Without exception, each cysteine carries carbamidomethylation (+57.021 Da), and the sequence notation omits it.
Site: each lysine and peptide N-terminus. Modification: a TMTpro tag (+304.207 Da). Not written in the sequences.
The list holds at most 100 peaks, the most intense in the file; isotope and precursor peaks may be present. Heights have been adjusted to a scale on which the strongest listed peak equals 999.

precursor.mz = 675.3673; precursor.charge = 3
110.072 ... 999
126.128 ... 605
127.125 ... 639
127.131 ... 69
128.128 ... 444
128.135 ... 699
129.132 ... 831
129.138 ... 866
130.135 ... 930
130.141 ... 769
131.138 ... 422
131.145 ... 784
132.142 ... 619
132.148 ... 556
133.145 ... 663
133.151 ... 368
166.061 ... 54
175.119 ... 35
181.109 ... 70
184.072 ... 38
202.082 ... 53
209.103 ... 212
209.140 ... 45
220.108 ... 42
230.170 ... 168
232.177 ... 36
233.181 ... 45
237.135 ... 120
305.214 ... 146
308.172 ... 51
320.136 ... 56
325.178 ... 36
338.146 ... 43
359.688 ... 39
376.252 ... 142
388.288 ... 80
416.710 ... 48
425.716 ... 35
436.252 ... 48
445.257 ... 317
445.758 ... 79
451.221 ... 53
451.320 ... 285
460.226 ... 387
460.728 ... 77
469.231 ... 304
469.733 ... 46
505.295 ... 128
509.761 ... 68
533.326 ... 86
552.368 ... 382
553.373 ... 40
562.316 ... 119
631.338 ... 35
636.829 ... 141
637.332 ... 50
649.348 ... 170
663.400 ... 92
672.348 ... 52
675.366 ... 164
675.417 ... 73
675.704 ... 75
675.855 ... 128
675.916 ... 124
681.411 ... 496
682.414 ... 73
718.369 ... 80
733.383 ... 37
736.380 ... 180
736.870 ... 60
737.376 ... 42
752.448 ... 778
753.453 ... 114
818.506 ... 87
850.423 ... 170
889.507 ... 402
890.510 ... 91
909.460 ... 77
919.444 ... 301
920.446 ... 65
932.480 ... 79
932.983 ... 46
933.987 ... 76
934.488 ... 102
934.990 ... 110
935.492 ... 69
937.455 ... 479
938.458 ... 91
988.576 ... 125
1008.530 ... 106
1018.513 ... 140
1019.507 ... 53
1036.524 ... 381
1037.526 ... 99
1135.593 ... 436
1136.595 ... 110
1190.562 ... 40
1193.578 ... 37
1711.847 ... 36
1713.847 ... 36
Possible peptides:
* AEGSSNSVVHAETK, 0.99
Mods: only the fixed ones | Formula: C73[13C]14H144N20[15N]4O30 | Monoisotopic mass: 2023.0831 Da | Precursor mass error: -1.5 ppm | Cleavages seen: 13 of 13 | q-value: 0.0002 | Protein: Cyclin-dependent kinase 12 (CDK12, Q9NYV4) | Protein positions: 1423-1436 | Order not fixed by the main ion series: none
Matched peaks:
immonium H: 110.07
reporter: 130.14
reporter: 129.14
reporter: 129.13
reporter: 131.15
y4: 752.45
reporter: 130.14
reporter: 128.14
reporter: 133.15
reporter: 127.13
reporter: 132.14
reporter: 126.13
reporter: 132.15
y3: 681.41
b7: 937.46
reporter: 128.13
b9: 1135.59
reporter: 131.14
y5: 889.51
y2: 552.37
b8: 1036.52
reporter: 133.15
y5 2+: 445.26
b7-H2O: 919.44
y1: 451.32
int HA: 209.10
b5: 736.38
b4: 649.35
b6: 850.42
parent 3+: 675.37
tag ion: 305.21
b1: 376.25
b10 2+: 636.83
b8-H2O: 1018.51
b2: 505.30
y6: 988.58
int VH: 237.14
b3: 562.32
y4 isotope: 753.45
b9 isotope: 1136.60
a8: 1008.53
b8 isotope: 1037.53
y3-H2O: 663.40
b7 isotope: 938.46
y5 isotope: 890.51
b5-H2O: 718.37
y5 2+ isotope: 445.76
a7: 909.46
parent 3+ isotope: 675.70
y3 isotope: 682.41
int HA-CO: 181.11
reporter: 127.13
b7-H2O isotope: 920.45
b12 2+: 736.87
int HAE-H2O: 320.14
int SN: 202.08
b11 2+: 672.35
int VHA: 308.17
b10 2+ isotope: 637.33
y5-H2O 2+: 436.25
int VH-CO: 209.14
int HAE: 338.15
b12 2+ isotope: 737.38
y2 isotope: 553.37
int SN-H2O: 184.07
b4-H2O: 631.34

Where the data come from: Protease: trypsin. Fragmented using HCD.